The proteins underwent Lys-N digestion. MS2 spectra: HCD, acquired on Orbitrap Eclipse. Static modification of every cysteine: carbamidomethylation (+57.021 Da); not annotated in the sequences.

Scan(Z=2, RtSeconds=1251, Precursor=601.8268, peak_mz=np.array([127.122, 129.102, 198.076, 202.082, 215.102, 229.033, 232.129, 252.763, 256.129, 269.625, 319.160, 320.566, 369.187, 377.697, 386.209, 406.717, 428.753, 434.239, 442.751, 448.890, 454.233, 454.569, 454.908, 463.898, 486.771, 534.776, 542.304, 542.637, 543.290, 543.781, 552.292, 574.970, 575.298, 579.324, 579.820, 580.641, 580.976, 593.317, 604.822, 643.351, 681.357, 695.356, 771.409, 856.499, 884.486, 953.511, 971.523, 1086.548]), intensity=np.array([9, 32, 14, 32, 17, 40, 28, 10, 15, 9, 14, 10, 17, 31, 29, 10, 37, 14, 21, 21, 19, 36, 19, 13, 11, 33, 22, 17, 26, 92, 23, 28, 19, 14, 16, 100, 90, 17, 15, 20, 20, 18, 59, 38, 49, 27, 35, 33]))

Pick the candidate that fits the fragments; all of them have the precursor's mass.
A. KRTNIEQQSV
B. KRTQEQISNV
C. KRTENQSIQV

B, sequence KRTQEQISNV. b and y ions matched: 1 for A, 9 for B and 1 for C.

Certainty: very strong
Assignments: 771.409: b6, 884.486: b7, 856.499: a7, 971.523: b8, 534.776: b9-17(2+), 377.697: b6-17(2+), 386.209: b6(2+), 232.129: y2, 953.511: b8-18, 543.290: b9(2+), 442.751: b7(2+), 643.351: b5, 215.102: y2-17, 593.317: precursor-17(2+), 319.160: y3, 434.239: b7-17(2+)